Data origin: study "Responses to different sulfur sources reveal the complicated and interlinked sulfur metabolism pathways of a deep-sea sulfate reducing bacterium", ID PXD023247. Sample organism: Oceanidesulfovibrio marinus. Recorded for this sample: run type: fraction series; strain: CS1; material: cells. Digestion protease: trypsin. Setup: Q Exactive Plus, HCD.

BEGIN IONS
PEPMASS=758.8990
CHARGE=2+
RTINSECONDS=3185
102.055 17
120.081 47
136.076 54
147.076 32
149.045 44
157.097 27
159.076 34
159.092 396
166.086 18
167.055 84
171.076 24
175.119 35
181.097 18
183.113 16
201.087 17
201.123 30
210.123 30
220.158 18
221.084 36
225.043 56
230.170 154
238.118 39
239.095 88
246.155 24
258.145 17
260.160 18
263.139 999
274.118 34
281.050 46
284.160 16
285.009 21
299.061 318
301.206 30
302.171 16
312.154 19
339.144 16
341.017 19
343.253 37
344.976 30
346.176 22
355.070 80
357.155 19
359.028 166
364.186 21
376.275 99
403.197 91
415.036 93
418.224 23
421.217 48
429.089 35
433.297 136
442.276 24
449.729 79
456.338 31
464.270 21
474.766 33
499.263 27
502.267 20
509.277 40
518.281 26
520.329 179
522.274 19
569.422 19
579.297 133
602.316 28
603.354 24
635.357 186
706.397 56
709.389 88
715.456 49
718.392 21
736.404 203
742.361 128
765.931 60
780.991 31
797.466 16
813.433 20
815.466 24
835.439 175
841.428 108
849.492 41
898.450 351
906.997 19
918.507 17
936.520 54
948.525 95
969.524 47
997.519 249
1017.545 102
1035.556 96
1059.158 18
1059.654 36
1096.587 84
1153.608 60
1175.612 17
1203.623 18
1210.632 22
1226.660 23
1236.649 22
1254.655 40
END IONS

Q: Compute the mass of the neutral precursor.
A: 1515.783 Da, which is the difference m/z − 1.00728 multiplied by 2.

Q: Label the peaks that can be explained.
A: y1 +F (166.086); y2 +P (263.139); y3 +T (364.186); b1 +(tmt)-A (301.206); b2 +Y (464.270); b3 +D (579.297); b4 +Y (742.361); b5 +V (841.428); b6 +G (898.450); b7 +V (997.519); b8 +V (1096.587); b9 +G (1153.608); b10 +T (1254.655); y3-H2O (346.176); y4-H2O (403.197); y5-H2O (502.267); b10-H2O (1236.649); a5 (813.433); a7 (969.524); a10 (1226.660); internal-VGT (258.145); imm. F (120.081); imm. Y (136.076); cleaved tag (230.170)

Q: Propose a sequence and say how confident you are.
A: (tmt)-AYDYVGVVGTPF
Assignment confidence: 99%

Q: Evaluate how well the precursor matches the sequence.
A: Against the calculated m/z of 758.8979, the error is +1.5 ppm.